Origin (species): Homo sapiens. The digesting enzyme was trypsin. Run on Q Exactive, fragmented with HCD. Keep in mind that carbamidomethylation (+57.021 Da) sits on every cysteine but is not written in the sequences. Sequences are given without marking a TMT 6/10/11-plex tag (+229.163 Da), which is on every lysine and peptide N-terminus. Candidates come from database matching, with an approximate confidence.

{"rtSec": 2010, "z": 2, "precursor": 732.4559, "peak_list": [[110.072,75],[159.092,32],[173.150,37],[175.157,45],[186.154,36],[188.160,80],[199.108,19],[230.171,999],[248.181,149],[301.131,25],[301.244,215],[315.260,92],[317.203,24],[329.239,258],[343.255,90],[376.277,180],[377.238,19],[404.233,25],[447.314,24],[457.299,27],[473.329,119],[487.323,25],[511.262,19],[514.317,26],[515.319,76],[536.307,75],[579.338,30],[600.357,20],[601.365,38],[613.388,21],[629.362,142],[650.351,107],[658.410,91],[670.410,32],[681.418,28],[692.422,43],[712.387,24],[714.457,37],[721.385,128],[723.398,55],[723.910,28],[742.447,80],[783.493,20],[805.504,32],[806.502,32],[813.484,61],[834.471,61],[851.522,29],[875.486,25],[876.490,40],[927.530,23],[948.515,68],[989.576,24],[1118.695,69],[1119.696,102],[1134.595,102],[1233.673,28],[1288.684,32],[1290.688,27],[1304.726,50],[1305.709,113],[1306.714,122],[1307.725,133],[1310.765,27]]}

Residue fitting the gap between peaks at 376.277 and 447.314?
Measured gap 71.037 versus residue mass 71.037: a match to alanine (A).

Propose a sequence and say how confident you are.
* VQGVGISFAK: firm

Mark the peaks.
| m/z | ion |
|---|---|
| 230.171 | whole tag |
| 329.239 | b1 |
| 301.244 | a1 |
| 376.277 | y1 |
| 670.410 | b5 |
| 851.522 | y6 |
| 681.418 | y4 |
| 457.299 | b2 |
| 514.317 | b3 |
| 447.314 | y2 |
| 613.388 | b4 |
| 783.493 | b6 |

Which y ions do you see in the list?
y1, y2, y4 and y6.

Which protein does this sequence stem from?
Thrombospondin-4 (THBS4, P35443), residues 362 to 371.